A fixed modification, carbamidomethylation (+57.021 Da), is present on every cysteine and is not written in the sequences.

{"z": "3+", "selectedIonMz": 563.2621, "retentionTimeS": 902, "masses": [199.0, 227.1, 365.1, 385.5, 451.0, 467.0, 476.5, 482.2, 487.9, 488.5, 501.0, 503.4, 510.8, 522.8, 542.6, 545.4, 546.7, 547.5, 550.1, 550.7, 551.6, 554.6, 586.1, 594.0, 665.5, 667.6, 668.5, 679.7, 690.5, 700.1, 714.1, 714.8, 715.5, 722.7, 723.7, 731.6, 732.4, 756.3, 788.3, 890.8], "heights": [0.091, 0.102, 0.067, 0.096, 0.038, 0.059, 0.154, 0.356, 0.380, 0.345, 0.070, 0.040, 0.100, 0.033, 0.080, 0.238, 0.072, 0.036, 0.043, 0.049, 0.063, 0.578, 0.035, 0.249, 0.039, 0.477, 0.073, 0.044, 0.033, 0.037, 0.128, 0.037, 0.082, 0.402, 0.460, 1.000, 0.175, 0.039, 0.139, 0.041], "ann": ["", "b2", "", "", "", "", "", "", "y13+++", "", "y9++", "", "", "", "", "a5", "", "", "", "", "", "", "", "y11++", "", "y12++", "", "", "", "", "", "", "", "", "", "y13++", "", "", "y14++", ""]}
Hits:
1. ILQM[+15.9949]ADNTGATDEHR: strong
Elemental formula: C67H110N22O27S; Monoisotopic mass: 1686.7631 Da; Precursor error: +0.8 ppm; Explained intensity: 40%; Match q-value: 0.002; Measured neutral mass: 1686.764 Da; Residues the ladder does not order: A5-D6, N7-R15

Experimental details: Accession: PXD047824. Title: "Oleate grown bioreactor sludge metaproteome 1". Shotgun metaproteomics and 16S rRNA gene sequencing were used to identify pathways and key microorganisms in anaerobic conversion of long-chain fatty acids by bioreactor sludge communities. Communities degrading saturated (stearate) and unsaturated (oleate) fatty acids were compared; this dataset holds gel fractions of the oleate-grown sludge. Sample details: organism: bioreactor sludge microbial community; material: anaerobic bioreactor sludge; treatment: oleate (C18:1); medium: oleate; extract: SDS-PAGE gel fraction, trypsin digest; method: nanoLC-MS/MS, LTQ-Orbitrap. enzyme=trypsin. Which fragmentation method? CID. Fragment masses are of low resolution, good to about 0.5 m/z.